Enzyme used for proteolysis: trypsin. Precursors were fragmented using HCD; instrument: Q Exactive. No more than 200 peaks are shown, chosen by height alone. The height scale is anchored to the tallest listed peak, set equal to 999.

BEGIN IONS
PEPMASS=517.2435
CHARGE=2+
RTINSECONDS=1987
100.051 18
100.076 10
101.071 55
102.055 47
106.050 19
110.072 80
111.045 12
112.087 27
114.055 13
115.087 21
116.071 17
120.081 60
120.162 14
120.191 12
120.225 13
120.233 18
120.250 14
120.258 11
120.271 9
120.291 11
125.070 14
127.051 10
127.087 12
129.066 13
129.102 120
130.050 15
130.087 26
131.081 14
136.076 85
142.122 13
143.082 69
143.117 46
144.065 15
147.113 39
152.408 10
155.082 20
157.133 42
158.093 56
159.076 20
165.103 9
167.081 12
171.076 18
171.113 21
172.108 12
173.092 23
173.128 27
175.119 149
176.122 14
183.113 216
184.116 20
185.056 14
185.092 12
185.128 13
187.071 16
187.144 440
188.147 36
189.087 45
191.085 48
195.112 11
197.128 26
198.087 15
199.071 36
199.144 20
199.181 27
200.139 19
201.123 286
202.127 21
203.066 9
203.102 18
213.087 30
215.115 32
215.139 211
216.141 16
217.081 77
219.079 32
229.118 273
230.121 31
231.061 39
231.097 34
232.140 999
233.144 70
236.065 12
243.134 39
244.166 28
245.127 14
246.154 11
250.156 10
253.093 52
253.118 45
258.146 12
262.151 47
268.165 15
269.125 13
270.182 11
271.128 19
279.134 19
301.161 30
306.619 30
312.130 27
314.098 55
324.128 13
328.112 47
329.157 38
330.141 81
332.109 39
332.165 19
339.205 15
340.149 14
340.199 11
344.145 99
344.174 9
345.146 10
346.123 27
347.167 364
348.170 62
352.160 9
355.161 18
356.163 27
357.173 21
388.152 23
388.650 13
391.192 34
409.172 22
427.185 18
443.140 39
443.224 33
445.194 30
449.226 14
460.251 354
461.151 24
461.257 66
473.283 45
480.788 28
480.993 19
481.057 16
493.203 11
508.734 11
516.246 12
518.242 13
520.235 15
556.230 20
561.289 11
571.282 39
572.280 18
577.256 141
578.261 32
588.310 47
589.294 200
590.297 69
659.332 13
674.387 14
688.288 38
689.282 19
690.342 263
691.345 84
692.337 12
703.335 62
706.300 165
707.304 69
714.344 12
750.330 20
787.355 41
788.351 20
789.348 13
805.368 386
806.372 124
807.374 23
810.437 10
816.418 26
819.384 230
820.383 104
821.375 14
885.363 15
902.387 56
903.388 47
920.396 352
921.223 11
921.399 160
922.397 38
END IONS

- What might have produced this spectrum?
  IDVEDDTAR (98%)

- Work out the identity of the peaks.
  175.119 y(1); 246.154 y(2); 577.256 y(5); 706.300 y(6); 805.368 y(7); 920.396 y(8); 229.118 b(2); 158.093 y(1)-NH3; 688.288 y(6)-H2O; 787.355 y(7)-H2O; 902.387 y(8)-H2O; 201.123 a(2); 508.734 precursor-NH3 2+; 314.098 DDT-H2O internal; 332.109 DDT internal; 344.145 DVE internal; 461.151 EDDT internal; 102.055 imm E; 112.087 imm R-NH3; 176.122 y(1) isotope; 202.127 a(2) isotope; 230.121 b(2) isotope; 345.146 DVE internal isotope; 578.261 y(5) isotope; 707.304 y(6) isotope; 806.372 y(7) isotope; 807.374 y(7) 2nd isotope; 903.388 y(8)-H2O isotope; 921.399 y(8) isotope; 922.397 y(8) 2nd isotope

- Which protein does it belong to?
  Alpha-mannosidase (LManII, Q8IPB7), residues 778 to 786.

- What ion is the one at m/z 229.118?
  That peak, m/z 229.118, is b(2): the first 2 residues (ID), charge 1+.